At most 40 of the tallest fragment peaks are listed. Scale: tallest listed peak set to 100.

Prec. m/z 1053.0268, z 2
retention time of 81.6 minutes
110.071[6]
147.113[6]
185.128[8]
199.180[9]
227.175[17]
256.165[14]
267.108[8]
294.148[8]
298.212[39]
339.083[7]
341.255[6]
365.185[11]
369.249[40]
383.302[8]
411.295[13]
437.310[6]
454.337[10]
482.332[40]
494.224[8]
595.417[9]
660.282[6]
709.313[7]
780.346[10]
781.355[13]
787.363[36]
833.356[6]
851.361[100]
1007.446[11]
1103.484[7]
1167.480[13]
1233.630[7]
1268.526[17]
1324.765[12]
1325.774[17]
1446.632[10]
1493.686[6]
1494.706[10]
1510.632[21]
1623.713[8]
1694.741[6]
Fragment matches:
  147.113 y(1)
  294.148 y(2)
  365.185 y(3)
  494.224 y(4)
  851.361 y(7)
  1007.446 y(9)
  1167.480 y(10)
  1268.526 y(11)
  1510.632 y(13)
  1623.713 y(14)
  1694.741 y(15)
  227.175 b(2)
  298.212 b(3)
  411.295 b(4)
  482.332 b(5)
  595.417 b(6)
  787.363 y(7)-64
  833.356 y(7)-18
  1103.484 y(10)-64
  1446.632 y(13)-64
  199.180 a(2)
  383.302 a(4)
  454.337 a(5)
  185.128 int IA
  256.165 int ALA
  369.249 int IALA
Peptide: LIALAINQTC(+57.02)GVPMEEAM(+15.99)K
Est. probability: 99%
Formula: C89H153N23O29S3 | Monoisotopic mass: 2104.0367 Da | Precursor error: +1.1 ppm | Cleavages seen: 13 of 18

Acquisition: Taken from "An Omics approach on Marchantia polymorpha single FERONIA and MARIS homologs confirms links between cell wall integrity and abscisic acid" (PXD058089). The sample is from Marchantia polymorpha. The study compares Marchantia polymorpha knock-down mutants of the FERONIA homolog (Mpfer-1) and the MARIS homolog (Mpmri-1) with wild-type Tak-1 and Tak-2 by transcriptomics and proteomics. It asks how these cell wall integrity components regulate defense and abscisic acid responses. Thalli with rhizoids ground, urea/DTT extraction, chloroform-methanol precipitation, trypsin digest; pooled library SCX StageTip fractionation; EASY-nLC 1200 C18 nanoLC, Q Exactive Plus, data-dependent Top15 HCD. Experimental condition: run type: fraction series; material: thallus with rhizoids; pooled conditions: Tak-1, Tak-2, Mpfer-1, Mpmri-1; extract: strong cation exchange fractionation; fraction: SCX fraction 5. The peptides result from digestion with trypsin. The instrument in this experiment was Q Exactive Plus; ions were fragmented by HCD.